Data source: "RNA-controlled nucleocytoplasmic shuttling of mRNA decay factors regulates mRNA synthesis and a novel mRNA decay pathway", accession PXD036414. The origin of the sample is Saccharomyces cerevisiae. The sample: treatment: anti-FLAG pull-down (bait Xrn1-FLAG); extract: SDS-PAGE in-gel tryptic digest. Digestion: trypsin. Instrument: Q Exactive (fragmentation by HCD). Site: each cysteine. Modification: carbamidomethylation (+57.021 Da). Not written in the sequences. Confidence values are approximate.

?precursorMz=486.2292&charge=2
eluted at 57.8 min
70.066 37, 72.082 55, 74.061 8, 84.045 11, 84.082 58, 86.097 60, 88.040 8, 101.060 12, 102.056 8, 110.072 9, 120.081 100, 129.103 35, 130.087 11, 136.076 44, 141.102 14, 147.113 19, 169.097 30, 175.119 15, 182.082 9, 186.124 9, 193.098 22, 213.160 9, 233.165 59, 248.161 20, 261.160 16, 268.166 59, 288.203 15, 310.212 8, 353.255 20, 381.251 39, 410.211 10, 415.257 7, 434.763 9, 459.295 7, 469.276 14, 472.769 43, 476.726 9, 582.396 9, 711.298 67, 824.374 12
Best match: FLSCTDTK
Reliability: 99%
Could also be: n/a
Chemical formula: C41H66N10O15S
Precursor error: +0.9 ppm
Explained intensity: 47%
Bonds covered: 4 of 7
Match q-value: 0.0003
Protein: Pre-rRNA-processing protein IPI3 (IPI3, P53877)
Residues: 204-211
Organism: Saccharomyces cerevisiae
Precursor neutral mass: 970.444 Da
Order taken from the database: S3-D6
Peak annotations: 147.113 = y1; 248.161 = y2; 711.298 = y6; 824.374 = y7; 261.160 = b2; 129.103 = y1-H2O; 130.087 = y1-NH3; 233.165 = a2; 74.061 = imm(T); 84.082 = imm(K-NH3); 86.097 = imm(L/I); 88.040 = imm(D); 120.081 = imm(F)